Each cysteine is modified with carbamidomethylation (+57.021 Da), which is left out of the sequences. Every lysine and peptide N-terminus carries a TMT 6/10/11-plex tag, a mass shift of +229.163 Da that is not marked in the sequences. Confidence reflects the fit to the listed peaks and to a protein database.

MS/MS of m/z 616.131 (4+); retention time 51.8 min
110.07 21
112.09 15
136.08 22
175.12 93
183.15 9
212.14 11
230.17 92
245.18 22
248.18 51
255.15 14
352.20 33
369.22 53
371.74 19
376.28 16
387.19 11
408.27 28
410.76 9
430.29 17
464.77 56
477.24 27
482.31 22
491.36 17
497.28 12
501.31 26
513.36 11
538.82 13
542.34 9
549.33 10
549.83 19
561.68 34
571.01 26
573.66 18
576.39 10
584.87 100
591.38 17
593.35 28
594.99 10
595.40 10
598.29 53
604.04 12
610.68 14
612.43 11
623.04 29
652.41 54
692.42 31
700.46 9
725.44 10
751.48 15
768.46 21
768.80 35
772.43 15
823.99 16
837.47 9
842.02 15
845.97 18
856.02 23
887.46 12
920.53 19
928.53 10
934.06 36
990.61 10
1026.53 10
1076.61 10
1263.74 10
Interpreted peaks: 175.12 -> y1 +R, 369.22 -> y3 +PP, 482.31 -> y4 +L, 595.40 -> y5 +L, 652.41 -> y6 +G, 751.48 -> y7 +V, 1263.74 -> y12, 823.99 -> y15++ +QVR, 408.27 -> b3++ +KLD, 856.02 -> b11++, 571.01 -> b11+++, 604.04 -> b12+++ +V, 934.06 -> b13++ +G, 623.04 -> b13+++, 990.61 -> b14++ +L, 255.15 -> y2-NH3, 352.20 -> y3-NH3, 591.38 -> b6-NH3++, 112.09 -> R-NH3 immonium, 230.17 -> whole tag
Suggested sequence: KLDQVRPISSQVGLLPPR
Confidence: 90%
PTMs: only the fixed ones
Explained intensity: 40%
Cleavages seen: 8 of 17
Observed mass: 2460.495 Da

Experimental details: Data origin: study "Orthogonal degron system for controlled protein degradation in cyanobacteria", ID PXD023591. The specimen is from Synechococcus elongatus PCC 7942 = FACHB-805. Digestion: trypsin.